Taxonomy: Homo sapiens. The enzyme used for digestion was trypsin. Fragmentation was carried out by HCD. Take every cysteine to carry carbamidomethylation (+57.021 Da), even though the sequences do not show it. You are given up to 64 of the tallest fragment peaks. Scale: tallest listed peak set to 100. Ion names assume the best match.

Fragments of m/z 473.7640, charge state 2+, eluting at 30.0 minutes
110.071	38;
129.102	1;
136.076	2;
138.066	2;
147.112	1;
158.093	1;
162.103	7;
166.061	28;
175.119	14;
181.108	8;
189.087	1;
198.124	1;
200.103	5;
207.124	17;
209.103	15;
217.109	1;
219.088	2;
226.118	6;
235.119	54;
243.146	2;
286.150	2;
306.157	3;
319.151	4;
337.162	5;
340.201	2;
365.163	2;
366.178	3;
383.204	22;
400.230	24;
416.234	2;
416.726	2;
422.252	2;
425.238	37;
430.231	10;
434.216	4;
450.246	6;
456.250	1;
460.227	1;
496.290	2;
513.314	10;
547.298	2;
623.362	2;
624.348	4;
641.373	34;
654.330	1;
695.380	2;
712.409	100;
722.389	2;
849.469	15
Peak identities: 110.071 = imm H, 158.093 = y1-NH3, 175.119 = y1, 181.108 = int(HA-CO), 198.124 = int(PQ-CO), 200.103 = int(AQ), 207.124 = a2, 209.103 = int(HA), 217.109 = b2-H2O, 226.118 = int(PQ), 235.119 = b2, 286.150 = y2-NH3, 306.157 = b3, 337.162 = int(HAQ), 383.204 = y3-NH3, 400.230 = y3, 416.726 = y7-NH3^2+, 425.238 = y7^2+, 434.216 = b4, 450.246 = int(HAQI), 496.290 = y4-NH3, 513.314 = y4, 547.298 = b5, 624.348 = y5-NH3, 641.373 = y5, 695.380 = y6-NH3, 712.409 = y6, 849.469 = y7
Rank 1: PHAQIPQR 0.99
Modifications: none
Chemical formula: C41H67N15O11
Monoisotopic mass: 945.5144 Da
Precursor mass error: -1.1 ppm
Intensity explained: 84%
From protein: Kappa-casein (CSN3, P07498)
Taxon: Homo sapiens